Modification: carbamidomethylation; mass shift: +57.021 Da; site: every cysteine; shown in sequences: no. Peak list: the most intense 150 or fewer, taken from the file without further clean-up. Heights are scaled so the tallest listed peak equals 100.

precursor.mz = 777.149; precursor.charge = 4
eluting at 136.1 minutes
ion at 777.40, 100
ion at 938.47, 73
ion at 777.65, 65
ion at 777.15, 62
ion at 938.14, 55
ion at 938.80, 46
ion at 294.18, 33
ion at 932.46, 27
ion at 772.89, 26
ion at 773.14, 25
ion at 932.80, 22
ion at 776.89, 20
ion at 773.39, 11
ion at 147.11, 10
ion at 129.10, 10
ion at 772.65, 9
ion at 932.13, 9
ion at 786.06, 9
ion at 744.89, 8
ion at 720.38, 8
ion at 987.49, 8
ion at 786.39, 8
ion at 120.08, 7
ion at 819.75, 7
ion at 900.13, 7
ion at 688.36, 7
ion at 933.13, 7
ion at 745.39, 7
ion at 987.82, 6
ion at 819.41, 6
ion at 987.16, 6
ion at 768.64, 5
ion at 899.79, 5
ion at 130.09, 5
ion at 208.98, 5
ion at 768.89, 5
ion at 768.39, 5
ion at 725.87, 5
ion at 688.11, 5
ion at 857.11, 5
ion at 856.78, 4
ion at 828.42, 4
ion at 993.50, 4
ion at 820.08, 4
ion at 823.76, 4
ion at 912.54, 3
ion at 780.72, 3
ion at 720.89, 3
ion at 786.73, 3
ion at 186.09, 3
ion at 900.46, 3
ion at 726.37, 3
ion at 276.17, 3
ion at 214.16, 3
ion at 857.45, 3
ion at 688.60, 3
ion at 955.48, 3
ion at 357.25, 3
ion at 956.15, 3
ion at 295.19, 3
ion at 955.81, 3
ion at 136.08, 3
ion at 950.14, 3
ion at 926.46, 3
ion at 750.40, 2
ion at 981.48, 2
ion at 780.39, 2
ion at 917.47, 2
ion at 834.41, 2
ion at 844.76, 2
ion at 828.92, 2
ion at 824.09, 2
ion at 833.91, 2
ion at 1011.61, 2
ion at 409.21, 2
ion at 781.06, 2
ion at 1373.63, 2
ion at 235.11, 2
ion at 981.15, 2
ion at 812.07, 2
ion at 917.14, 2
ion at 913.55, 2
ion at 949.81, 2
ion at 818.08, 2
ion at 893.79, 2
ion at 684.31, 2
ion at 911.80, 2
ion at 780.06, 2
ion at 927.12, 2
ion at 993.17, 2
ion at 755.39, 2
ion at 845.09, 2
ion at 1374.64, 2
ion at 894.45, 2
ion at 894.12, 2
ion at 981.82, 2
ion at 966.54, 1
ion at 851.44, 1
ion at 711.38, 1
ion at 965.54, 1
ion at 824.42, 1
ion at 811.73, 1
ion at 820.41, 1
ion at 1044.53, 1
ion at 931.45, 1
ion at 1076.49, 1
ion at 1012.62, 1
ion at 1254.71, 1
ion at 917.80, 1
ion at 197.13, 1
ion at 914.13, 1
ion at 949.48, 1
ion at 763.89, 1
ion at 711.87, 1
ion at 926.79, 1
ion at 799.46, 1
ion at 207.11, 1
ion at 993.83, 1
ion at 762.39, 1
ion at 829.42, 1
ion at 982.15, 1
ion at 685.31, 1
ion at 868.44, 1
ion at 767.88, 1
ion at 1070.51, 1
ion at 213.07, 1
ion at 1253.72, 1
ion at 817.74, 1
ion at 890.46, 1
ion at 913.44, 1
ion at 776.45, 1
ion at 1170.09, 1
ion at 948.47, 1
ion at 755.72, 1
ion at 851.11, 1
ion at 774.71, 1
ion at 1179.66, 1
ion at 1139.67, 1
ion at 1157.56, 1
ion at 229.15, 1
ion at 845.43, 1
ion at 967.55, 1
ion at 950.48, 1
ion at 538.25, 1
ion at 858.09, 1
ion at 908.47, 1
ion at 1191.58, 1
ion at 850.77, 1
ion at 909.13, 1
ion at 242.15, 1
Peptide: QLDSIVGERGRLDSELRGMQDLVEDFK, 0.99
Molecular formula: C131H217N39O46S
Share of listed intensity explained: 75%
From protein: Keratin, type II cytoskeletal 6A (KRT6A, P02538)
Location: 224-250
Annotation: y1 +K (147.11) | y2 +F (294.18) | y3 +D (409.21) | y4 +E (538.25) | y6 +LV (750.40) | y12++ (725.87) | y14++ +SE (833.91) | y19+++ (755.39) | y24+++ (917.14) | y24++++ (688.11) | y25+++ +D (955.48) | y26+++ +L (993.17) | b2 +QL (242.15) | b13++ (720.38) | b15++ +SE (828.42) | b21+++ (786.06) | b22+++ +L (823.76) | b23+++ +V (856.78) | b24+++ +E (899.79) | b25+++ +D (938.14) | b26+++ +F (987.16) | y1-H2O (129.10) | y1-NH3 (130.09) | y2-H2O (276.17) | b13-H2O++ (711.38) | b15-H2O++ (819.41) | a2 (214.16) | precursor-H2O++++ (772.65) | precursor-NH3++++ (772.89) | precursor++++ (777.15) | F immonium (120.08) | y2 13C (295.19) | y24++++ 13C (688.36) | y24++++ 13C2 (688.60) | b13-H2O++ 13C (711.87) | b13++ 13C (720.89) | y12++ 13C (726.37) | y19+++ 13C (755.72) | precursor-NH3++++ 13C (773.14) | precursor-NH3++++ 13C2 (773.39) | precursor++++ 13C (777.40) | precursor++++ 13C2 (777.65) | b21+++ 13C (786.39) | b21+++ 13C2 (786.73) | b22+++ 13C (824.09) | b22+++ 13C2 (824.42) | b15++ 13C (828.92) | b15++ 13C2 (829.42) | y14++ 13C (834.41) | b23+++ 13C (857.11) | b23+++ 13C2 (857.45) | b24+++ 13C (900.13) | b24+++ 13C2 (900.46) | y24+++ 13C (917.47) | y24+++ 13C2 (917.80) | b25+++ 13C (938.47) | b25+++ 13C2 (938.80) | y25+++ 13C (955.81) | y25+++ 13C2 (956.15) | b26+++ 13C (987.49) | b26+++ 13C2 (987.82) | y26+++ 13C (993.50) | y26+++ 13C2 (993.83)

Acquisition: The sample analysed here came from Homo sapiens. Recorded for this sample: material: stimulated saliva; extract: LysC and trypsin digest; method: nano-LC C18 reversed phase, Q Exactive HF, top12 DDA HCD. Cleaved with trypsin. Method used for fragmentation: HCD.